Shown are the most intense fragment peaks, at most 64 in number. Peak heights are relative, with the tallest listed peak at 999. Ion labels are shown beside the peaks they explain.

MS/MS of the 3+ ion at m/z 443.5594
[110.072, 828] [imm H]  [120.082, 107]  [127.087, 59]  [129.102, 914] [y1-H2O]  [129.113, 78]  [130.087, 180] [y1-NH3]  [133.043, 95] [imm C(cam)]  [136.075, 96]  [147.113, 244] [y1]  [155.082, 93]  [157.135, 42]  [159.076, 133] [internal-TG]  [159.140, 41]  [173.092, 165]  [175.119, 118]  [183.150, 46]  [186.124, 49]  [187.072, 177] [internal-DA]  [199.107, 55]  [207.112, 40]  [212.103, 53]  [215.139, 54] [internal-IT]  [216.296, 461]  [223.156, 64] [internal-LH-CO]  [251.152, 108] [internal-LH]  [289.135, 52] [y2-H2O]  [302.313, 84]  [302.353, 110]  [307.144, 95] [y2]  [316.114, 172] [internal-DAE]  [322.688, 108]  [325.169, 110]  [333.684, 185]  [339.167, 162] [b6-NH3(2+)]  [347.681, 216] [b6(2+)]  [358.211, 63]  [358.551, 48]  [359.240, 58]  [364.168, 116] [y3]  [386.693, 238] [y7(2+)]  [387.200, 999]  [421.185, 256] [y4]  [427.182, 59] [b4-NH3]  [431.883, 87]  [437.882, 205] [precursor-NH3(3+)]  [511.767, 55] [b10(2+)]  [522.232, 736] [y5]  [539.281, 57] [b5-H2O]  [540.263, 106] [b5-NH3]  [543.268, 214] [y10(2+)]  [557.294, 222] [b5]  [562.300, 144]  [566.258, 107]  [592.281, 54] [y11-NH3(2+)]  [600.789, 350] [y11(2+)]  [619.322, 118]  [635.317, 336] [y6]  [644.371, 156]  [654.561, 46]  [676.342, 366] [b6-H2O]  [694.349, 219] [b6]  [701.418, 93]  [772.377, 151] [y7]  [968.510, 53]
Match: KDAELHITGGC(cam)K - 99%
PTMs: carbamidomethylation on C11 | Chemical formula: C55H93N17O19S | Share of listed intensity explained: 64% | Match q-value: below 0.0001 | From protein: Glyceraldehyde-3-phosphate dehydrogenase (QR46_3453, A0A132NR14) | Residues: 105-116 | Protein's organism: Giardia duodenalis | Observed mass: 1327.656 Da

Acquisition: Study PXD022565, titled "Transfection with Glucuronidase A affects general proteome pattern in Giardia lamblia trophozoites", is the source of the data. The sample is from Giardia duodenalis assemblage B. Proteins were proteolysed with trypsin. MS2 spectra: HCD, acquired on Q Exactive HF.